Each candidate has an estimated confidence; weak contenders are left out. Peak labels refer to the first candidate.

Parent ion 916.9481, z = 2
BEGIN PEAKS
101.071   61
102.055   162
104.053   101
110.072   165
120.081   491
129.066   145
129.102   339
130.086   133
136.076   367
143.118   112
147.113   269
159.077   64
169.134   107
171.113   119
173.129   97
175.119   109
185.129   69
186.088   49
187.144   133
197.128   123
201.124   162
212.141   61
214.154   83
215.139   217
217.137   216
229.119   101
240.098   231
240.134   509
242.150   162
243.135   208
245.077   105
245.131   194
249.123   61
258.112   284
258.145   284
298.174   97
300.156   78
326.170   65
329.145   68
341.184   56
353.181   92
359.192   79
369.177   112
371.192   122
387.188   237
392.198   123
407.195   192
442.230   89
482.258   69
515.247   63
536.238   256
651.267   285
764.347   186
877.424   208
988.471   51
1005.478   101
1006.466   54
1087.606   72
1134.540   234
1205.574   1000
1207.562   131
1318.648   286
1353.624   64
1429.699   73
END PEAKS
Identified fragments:
Imm-Q: 101.071
Imm-E: 102.055
Imm-M: 104.053
y(1)-H2O: 129.102
y(1)-NH3: 130.086
y(1): 147.113
internal SI-CO: 173.129
internal IA: 185.129
internal SI: 201.124
internal QI-CO: 214.154
internal IE-CO: 215.139
internal LD: 229.119
b(3)-H2O: 240.134
internal QI: 242.150
internal IE: 243.135
internal DE: 245.077
b(3): 258.145
internal AEQ: 329.145
internal IEQ-H2O: 353.181
a(4): 359.192
b(4)-H2O: 369.177
internal IEQ: 371.192
b(4): 387.188
y(3): 407.195
internal EQIA: 442.230
b(5): 515.247
y(4): 536.238
y(5): 651.267
y(6): 764.347
y(7): 877.424
y(8)-NH3: 988.471
y(8): 1005.478
y(9): 1134.540
y(10): 1205.574
y(11): 1318.648
y(12)-NH3: 1429.699
Leading candidate: GSIEQIAEQLLDEMEK
Assignment confidence: very high, 99%
PTMs: none | Formula: C77H129N19O30S | Theoretical neutral mass: 1831.8873 Da | Precursor mass error: -3.1 ppm | Matched intensity: 64% | Backbone bonds with an ion: 12 of 15 | Precursor neutral mass: 1831.882 Da | Order not fixed by the main ion series: G1-I3, M14-E15

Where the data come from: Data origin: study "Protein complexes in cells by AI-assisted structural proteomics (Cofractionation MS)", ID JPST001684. Organism: Bacillus subtilis subsp. subtilis str. 168. Experimental condition: strain: 168. Enzyme: trypsin. The mass spectrometer used for acquisition was Q Exactive.